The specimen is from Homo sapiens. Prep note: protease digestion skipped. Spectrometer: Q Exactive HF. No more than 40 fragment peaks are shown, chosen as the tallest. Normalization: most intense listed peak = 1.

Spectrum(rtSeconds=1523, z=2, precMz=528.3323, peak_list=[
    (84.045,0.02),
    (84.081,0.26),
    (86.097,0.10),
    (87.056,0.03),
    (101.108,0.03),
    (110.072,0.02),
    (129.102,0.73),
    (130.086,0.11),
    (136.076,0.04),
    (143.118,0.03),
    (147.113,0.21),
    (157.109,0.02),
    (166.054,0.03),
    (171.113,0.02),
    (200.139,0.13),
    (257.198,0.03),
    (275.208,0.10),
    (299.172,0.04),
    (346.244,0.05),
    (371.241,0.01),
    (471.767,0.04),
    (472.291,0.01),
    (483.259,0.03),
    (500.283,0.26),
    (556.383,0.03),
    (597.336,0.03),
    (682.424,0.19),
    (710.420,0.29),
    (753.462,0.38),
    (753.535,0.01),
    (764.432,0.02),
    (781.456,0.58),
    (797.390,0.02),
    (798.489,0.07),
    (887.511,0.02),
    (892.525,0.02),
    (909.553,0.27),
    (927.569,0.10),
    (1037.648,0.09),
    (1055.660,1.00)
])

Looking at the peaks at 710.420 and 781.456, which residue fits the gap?
gap=71.036; residue=alanine (A); residue mass=71.037

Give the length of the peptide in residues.
Peptide length = 9 residues.

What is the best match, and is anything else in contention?
RTLEPLAKK (0.99)

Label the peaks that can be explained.
84.045 immonium E-H2O
84.081 immonium K-NH3
86.097 immonium L/I
101.108 immonium K
129.102 y1-H2O
130.086 y1-NH3
147.113 y1
257.198 y2-H2O
275.208 y2
299.172 b5 2+
346.244 y3
371.241 b3
472.291 a4
483.259 b4-NH3
500.283 b4
556.383 y5
597.336 b5
682.424 a6
710.420 b6
753.462 a7
764.432 b7-NH3
781.456 b7
892.525 b8-NH3
909.553 b8
1055.660 p

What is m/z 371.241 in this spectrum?
m/z 371.241 is identified as b3, representing the first 3 residues (RTL), charge 1+.

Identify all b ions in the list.
b3, b4, b5, b6, b7 and b8.